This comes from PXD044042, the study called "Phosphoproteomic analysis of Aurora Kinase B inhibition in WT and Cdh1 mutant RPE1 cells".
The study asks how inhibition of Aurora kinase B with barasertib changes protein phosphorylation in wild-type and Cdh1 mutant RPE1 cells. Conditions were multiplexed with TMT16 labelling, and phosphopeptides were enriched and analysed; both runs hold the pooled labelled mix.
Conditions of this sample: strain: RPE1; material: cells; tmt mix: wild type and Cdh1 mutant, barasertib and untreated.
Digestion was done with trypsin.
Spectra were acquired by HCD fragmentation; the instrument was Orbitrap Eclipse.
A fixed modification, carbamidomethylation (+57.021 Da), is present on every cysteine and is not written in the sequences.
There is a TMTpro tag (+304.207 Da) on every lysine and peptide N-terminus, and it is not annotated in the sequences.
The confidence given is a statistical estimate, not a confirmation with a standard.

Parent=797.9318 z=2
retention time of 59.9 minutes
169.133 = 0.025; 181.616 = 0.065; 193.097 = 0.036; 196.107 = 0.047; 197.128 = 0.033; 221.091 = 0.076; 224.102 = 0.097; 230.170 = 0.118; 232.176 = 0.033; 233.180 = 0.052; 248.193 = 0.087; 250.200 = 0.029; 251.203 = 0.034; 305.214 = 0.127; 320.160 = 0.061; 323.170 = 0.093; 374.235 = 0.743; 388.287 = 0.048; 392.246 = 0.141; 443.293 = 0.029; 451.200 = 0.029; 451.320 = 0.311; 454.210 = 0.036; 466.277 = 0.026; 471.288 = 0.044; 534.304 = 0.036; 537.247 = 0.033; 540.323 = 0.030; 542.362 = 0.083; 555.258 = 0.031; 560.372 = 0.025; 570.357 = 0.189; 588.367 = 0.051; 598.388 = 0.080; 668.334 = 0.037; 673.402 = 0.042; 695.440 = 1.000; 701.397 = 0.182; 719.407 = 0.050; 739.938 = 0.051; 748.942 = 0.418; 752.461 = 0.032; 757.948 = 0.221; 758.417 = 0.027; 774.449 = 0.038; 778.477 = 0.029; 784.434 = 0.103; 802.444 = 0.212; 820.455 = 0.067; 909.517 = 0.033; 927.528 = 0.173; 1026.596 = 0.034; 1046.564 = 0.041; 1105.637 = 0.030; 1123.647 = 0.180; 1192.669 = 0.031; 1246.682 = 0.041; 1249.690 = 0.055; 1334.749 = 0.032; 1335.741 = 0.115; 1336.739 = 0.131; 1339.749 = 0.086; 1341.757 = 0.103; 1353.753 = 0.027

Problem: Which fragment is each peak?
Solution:
695.44  y3
748.94  precursor-H3PO4++
451.32  y1
802.44  b5-H3PO4
570.36  b3-H3PO4
701.40  b4-H3PO4
1123.65  y7
927.53  y5
305.21  tag ion
598.39  y2
471.29  b2-H3PO4
1046.56  b7-H3PO4
668.33  b3
1026.60  y6
909.52  y5-H2O
197.13  internal PV
1105.64  y7-H2O
778.48  y4-H2O
169.13  internal PV-CO

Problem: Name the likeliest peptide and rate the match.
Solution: S[Phospho]PVMTPFK
How sure: confident, 99%

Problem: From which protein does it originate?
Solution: Isoform 3 of LIM and calponin homology domains-containing protein 1 (LIMCH1, Q9UPQ0-3), residues 1141 to 1148; it is shared, with other genes numbering 1.

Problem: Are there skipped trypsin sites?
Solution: Missed cleavages: none.

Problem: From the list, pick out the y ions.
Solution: y1, y2, y3, y5, y6 and y7.